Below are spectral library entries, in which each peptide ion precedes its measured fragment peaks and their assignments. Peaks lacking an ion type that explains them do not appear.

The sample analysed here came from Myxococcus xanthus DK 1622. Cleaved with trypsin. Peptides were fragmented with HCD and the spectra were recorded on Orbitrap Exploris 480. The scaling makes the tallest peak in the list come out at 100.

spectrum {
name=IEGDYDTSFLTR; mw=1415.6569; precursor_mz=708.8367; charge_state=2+
#m/z, 相対強度, 帰属
276.167, 9, y2
279.099, 4, int DY
284.088, 4, int EGD-H2O
300.157, 7, b3
302.099, 8, int EGD
389.251, 8, y3
415.183, 9, b4
536.320, 9, y4
550.252, 3, y9-H2O^2+
623.351, 14, y5
724.401, 31, y6
821.424, 3, y7-H2O
839.427, 37, y7
1002.491, 32, y8
1117.523, 9, y9
1156.529, 4, y10-H2O
1174.540, 100, y10
1285.575, 6, y11-H2O
1303.583, 28, y11
}
How sure: 99%

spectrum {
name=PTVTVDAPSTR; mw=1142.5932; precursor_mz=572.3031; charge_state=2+
#m/z, 相対強度, 帰属
270.181, 2, a3
280.166, 36, b3-H2O
284.160, 2, int TVT-H2O
298.176, 16, b3
302.171, 2, int TVT
316.149, 1, int TVD
363.201, 3, y3
371.229, 2, a4
381.213, 19, b4-H2O
387.186, 1, int TVDA
399.224, 16, b4
423.719, 2, y8^2+
443.225, 5, y4-NH3
460.251, 22, y4
464.250, 2, y9-H2O^2+
470.300, 2, a5
473.253, 1, y9^2+
480.283, 8, b5-H2O
498.294, 3, b5
513.276, 1, y5-H2O
514.259, 2, y5-NH3
514.772, 3, y10-H2O^2+
531.289, 60, y5
563.299, 10, precursor-H2O^2+
595.307, 1, b6-H2O
613.319, 5, b6
646.315, 63, y6
666.348, 1, b7-H2O
684.359, 1, b7
745.384, 39, y7
828.422, 2, y8-H2O
829.413, 1, y8-NH3
846.431, 100, y8
927.492, 2, y9-H2O
945.500, 65, y9
1028.536, 3, y10-H2O
1046.548, 35, y10
}
How sure: 99%

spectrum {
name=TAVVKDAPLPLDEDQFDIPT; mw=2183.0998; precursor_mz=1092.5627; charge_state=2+
#m/z, 相対強度, 帰属
272.161, 31, b3
326.170, 8, int PLD
330.203, 11, y3
371.228, 16, b4
455.215, 9, int PLDE
488.164, 7, int DEDQ
506.189, 12, int DQFD
570.246, 14, int PLDED
614.353, 17, b6
685.391, 50, b7
698.300, 17, int PLDEDQ
782.448, 7, b8
867.530, 8, a9
870.450, 10, b16^2+
895.526, 100, b9
919.444, 8, b17-NH3^2+
927.961, 16, b17^2+
1105.660, 21, b11
1220.698, 13, b12
1289.580, 11, y11
1349.733, 8, b13
1464.760, 13, b14
1592.807, 8, b15
1854.905, 27, b17
1949.963, 8, b18-H2O
1968.005, 65, b18
}
How sure: 90%

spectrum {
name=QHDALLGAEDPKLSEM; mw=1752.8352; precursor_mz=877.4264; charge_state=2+
#m/z, 相対強度, 帰属
261.090, 5, y2-H2O
266.125, 12, b2
339.239, 5, int PKL
363.140, 5, b3-H2O
364.125, 13, b3-NH3
381.152, 6, b3
426.269, 4, int PKLS
434.176, 4, b4-H2O
435.162, 37, b4-NH3
452.188, 6, b4
547.265, 7, b5-H2O
548.246, 36, b5-NH3
555.315, 13, int PKLSE
565.271, 14, b5
607.311, 5, y5
629.311, 3, b12-H2O^2+
660.344, 8, b6-H2O
661.336, 13, b6-NH3
678.355, 19, b6
685.855, 8, b13-H2O^2+
686.351, 12, y6-H2O
694.858, 5, b13^2+
704.365, 100, y6
718.349, 7, b7-NH3
735.380, 4, b7
788.408, 5, b8-H2O
789.383, 3, b8-NH3
793.896, 4, b15-H2O^2+
794.395, 9, b15-NH3^2+
802.897, 4, b15^2+
806.411, 5, b8
813.406, 5, y15^2+
819.391, 6, y7
868.421, 52, precursor-H2O^2+
918.437, 5, b9-NH3
935.465, 3, b9
948.435, 5, y8
1019.464, 5, y9
1032.476, 30, b10-H2O
1033.464, 27, b10-NH3
1050.485, 17, b10
1076.493, 36, y10
1189.578, 26, y11
1302.661, 8, y12
1373.696, 8, y13
1488.742, 15, y14
}
How sure: 99%

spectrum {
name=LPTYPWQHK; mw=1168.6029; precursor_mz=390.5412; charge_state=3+
#m/z, 相対強度, 帰属
266.162, 11, y2-H2O
284.171, 23, y2
344.159, 22, int PTY-H2O
348.184, 37, y5^2+
352.847, 75, y8^3+
362.174, 10, int PTY
394.219, 15, y3-H2O
395.203, 21, y3-NH3
412.231, 10, y3
429.718, 12, y6^2+
528.769, 24, y8^2+
598.304, 14, y4
695.363, 100, y5
858.427, 31, y6
959.473, 21, y7
}
How sure: 99%